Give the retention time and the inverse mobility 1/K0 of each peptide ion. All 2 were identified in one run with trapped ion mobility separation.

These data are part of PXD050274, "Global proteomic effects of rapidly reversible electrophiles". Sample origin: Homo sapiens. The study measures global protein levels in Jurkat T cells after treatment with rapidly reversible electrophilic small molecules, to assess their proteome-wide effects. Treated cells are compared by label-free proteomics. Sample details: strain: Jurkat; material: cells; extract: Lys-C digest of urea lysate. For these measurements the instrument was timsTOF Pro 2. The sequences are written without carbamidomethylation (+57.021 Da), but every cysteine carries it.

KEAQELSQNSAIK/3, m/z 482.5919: 17.6 min, 1/K0 0.739
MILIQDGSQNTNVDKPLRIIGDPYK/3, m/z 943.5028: 35.8 min, 1/K0 1.028